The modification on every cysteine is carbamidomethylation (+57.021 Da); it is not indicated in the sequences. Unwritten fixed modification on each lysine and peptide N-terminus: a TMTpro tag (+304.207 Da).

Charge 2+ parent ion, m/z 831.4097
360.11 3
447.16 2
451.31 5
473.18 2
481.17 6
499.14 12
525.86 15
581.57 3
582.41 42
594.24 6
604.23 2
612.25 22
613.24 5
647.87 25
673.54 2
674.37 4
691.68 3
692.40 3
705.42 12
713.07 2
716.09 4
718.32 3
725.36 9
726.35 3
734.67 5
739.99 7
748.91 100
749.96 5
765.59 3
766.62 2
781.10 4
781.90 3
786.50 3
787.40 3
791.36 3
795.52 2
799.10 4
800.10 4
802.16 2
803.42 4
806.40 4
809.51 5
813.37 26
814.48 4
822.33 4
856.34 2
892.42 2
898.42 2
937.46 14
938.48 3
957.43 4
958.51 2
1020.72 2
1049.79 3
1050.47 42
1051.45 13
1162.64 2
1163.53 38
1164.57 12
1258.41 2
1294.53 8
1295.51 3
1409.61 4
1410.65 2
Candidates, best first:
1) VDGETMIIMDSF - 99%
Mods: only the fixed ones; Molecular formula: C66[13C]7H117N13[15N]2O24S2; Error: +2.1 ppm; Bonds covered: 8 of 11; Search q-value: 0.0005; Organism: Homo sapiens; Measured neutral mass: 1660.805 Da; Specificity: one end was not made by the enzyme; Residues whose order the peaks leave open: D2-E4, S11-F12
Ion assignments: 1050.47 = b7; 1163.53 = b8; 612.25 = y5; 937.46 = b6; 1051.45 = b7 isotope; 1164.57 = b8 isotope; 705.42 = b4; 499.14 = y4; 725.36 = y6; 1294.53 = b9; 481.17 = y4-18; 594.24 = y5-18; 613.24 = y5 isotope; 1409.61 = b10; 957.43 = y8; 806.40 = b5; 822.33 = prec-18^2; 938.48 = b6 isotope; 1295.51 = b9 isotope; 726.35 = y6 isotope; 1258.41 = y11; 856.34 = y7; 958.51 = y8 isotope; 1410.65 = b10 isotope

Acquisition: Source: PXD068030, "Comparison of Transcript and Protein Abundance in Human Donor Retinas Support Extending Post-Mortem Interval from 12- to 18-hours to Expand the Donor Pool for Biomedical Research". The origin of the sample is Homo sapiens. The proteins were cleaved with trypsin. Instrument used: Orbitrap Eclipse. Fragmentation used: CID. Low-resolution MS/MS; allow 0.5 m/z on fragment masses.